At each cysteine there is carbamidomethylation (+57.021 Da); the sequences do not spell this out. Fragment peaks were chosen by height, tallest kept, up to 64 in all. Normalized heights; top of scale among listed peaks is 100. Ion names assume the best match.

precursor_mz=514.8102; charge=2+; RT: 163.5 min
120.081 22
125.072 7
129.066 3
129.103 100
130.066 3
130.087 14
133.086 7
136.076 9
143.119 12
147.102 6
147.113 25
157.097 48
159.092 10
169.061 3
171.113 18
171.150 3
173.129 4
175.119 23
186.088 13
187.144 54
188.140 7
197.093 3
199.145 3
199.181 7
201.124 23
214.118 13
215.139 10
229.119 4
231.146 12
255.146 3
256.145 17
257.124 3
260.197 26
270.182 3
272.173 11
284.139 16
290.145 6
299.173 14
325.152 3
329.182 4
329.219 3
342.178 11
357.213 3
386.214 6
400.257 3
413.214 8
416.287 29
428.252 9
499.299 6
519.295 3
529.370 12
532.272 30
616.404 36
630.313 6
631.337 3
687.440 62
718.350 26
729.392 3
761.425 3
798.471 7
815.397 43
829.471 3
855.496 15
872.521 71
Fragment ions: 147.113 y1; 260.197 y2; 416.287 y4; 529.370 y5; 616.404 y6; 687.440 y7; 872.521 y9; 157.097 b1; 214.118 b2; 342.178 b3; 413.214 b4; 130.087 y1-NH3; 798.471 y8-NH3; 855.496 y9-NH3; 428.252 y9-NH3++; 325.152 b3-NH3; 129.103 a1; 143.119 internal LG-CO; 171.113 internal LG; 173.129 internal SL-CO; 186.088 internal GQ; 201.124 internal SL; 257.124 internal GQA; 270.182 internal LGV; 329.182 internal ASLG; 357.213 internal SLGV
Call: [Carbamyl]-LGQASLGVIK
P(correct): 99%
Formula: C45H81N13O14; Calculated monoisotopic mass: 1027.6026 Da; Precursor error: +3.2 ppm; Backbone bonds with an ion: 8 of 9; Organism: Homo sapiens; Measured neutral mass: 1027.606 Da; Order not shown by the fragments: G7-V8

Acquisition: Organism of origin: Homo sapiens. Method study testing whether an ultra-tolerant (±500 Da) Sequest database search can assign the many unmatched MS/MS spectra in shotgun proteomics as peptides carrying known or unknown modifications. A deep HEK293T cell proteome dataset, fractionated into 12 fractions each acquired twice, served as test data. Sample details: strain: HEK293T; material: cells; method: Q Exactive, data-dependent MS/MS. enzyme=trypsin. Fragmentation = HCD.